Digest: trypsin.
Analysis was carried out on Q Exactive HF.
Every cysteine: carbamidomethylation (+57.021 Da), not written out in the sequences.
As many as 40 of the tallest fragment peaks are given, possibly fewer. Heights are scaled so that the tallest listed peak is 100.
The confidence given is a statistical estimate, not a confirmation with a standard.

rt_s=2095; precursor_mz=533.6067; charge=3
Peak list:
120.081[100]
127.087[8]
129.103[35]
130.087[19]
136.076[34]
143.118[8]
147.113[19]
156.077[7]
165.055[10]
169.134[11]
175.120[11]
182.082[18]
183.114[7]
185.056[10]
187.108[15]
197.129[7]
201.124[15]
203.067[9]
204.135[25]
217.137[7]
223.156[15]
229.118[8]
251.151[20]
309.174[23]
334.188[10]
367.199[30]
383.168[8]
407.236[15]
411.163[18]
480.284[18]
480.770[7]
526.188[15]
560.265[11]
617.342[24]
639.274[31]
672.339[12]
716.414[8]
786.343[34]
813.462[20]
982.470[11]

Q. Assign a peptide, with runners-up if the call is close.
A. DSAHN(deam)LFPVHIYGK (98%)

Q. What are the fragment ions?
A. y(1) +K (147.113), y(2) +G (204.135), y(3) +Y (367.199), y(4) +I (480.284), y(5) +H (617.342), y(5)++ (309.174), y(6) +V (716.414), y(7) +P (813.462), y(7)++ (407.236), y(8)++ +F (480.770), b(2) +DS (203.067), b(4) +AH (411.163), b(5) +N(deam) (526.188), b(6) +L (639.274), b(7) +F (786.343), b(9) +PV (982.470), b(10)++ +H (560.265), y(1)-H2O (129.103), y(1)-NH3 (130.087), y(2)-NH3 (187.108), b(2)-H2O (185.056), a(4) (383.168), int(PV-CO) (169.134), int(PV) (197.129), int(N(deam)L-CO) (201.124), int(HI-CO) (223.156), int(N(deam)L) (229.118), int(HI) (251.151), int(PVH) (334.188), imm. F (120.081), imm. Y (136.076)